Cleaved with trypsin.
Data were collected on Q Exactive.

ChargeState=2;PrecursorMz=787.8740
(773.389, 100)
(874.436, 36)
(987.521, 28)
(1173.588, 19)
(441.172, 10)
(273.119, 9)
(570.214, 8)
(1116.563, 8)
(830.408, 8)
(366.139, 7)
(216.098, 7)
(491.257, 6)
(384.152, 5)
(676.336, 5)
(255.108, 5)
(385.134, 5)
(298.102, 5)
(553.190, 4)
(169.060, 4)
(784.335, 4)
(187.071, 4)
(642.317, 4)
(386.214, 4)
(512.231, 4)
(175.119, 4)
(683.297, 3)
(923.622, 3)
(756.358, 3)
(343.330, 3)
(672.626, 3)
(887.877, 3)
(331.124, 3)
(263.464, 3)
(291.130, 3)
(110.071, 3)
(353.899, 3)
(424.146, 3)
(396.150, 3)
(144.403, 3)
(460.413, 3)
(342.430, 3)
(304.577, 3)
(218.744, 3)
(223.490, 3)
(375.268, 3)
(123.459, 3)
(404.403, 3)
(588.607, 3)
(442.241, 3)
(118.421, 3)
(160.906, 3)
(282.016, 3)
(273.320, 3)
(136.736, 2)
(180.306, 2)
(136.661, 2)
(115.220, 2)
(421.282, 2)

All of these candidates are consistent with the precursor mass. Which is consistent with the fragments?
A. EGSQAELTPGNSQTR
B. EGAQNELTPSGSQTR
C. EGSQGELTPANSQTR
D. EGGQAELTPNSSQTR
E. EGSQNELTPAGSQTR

Choice C, EGSQGELTPANSQTR. Matched b and y ions per candidate: 4 for A, 3 for B, 9 for C, 3 for D and 4 for E.

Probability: 0.99
Marked peaks: {"y7+": 773.389, "y8+": 874.436, "y9+": 987.521, "y11+": 1173.588, "b5-H2O+": 441.172, "internal GSQ": 273.119, "b6-H2O+": 570.214, "y10+": 1116.563, "internal SQ": 216.098, "y4+": 491.257, "b4-H2O+": 384.152, "y6+": 676.336, "internal GSQ-H2O": 255.108, "b4-NH3+": 385.134, "b2-H2O+": 169.060, "b2+": 187.071, "y12-H2O++": 642.317, "y3-H2O+": 386.214, "y1+": 175.119, "b7-H2O+": 683.297, "y7-NH3+": 756.358}